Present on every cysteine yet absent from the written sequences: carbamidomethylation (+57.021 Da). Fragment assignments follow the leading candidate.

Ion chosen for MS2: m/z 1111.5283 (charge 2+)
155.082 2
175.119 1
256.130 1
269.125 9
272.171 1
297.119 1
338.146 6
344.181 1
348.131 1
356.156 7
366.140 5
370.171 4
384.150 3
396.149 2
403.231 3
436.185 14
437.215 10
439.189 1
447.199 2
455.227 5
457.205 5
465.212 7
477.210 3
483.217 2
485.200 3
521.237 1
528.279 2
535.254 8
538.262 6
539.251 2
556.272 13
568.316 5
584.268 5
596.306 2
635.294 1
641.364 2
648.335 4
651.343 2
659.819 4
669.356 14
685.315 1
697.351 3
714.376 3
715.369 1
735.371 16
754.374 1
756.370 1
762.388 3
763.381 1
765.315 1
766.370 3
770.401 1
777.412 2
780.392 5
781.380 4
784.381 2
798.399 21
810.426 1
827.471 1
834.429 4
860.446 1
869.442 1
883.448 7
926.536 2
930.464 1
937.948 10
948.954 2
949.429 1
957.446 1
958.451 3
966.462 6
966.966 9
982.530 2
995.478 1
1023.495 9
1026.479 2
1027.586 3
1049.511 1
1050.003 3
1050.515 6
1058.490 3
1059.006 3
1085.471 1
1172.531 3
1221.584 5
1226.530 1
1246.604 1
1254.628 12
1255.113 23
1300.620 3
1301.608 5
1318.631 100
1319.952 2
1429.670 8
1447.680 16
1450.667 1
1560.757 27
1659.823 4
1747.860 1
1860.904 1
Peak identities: y12 at 1318.631 | y14 at 1560.757 | y6 at 735.371 | y13 at 1447.680 | y3 at 436.185 | internal PGN at 269.125 | y18^2 M+1 at 966.966 | y4 at 535.254 | y13-H2O at 1429.670 | internal PGNS at 356.156 | y18^2 at 966.462 | y9 at 1050.515 | y11 at 1221.584 | y12-NH3 at 1301.608 | internal PGNSEV at 584.268 | y12^2 at 659.819 | y7 at 834.429 | y5 at 648.335 | y15 at 1659.823 | b10 at 1058.490 | y12-H2O at 1300.620 | internal PGNSE at 485.200 | b11 at 1172.531 | internal PG at 155.082 | y17 at 1860.904
Best hit: [Acetyl]-M[Oxidation]TANSVLEPGNSEVSLVCEK (0.90)
Modifications: acetylation on the N-terminus and oxidation on M1
Molecular formula: C91H152N24O36S2
Calculated monoisotopic mass: 2221.0243 Da
Source protein: RNA-binding protein RO60 (RO60, P10155)
Precursor neutral mass: 2221.042 Da
Order not fixed by the main ion series: M1-T2, N4-S5, S12-E13, C18-K20

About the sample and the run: The material is from Homo sapiens. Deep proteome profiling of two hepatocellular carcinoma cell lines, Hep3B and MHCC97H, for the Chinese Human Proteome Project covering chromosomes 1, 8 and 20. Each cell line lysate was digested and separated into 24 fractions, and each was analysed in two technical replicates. Conditions of this sample: run type: fraction series; strain: MHCC97H; material: cells; health: hepatocellular carcinoma; method: Q Exactive, data-dependent LC-MS/MS; fraction: fraction 1. These are HCD spectra.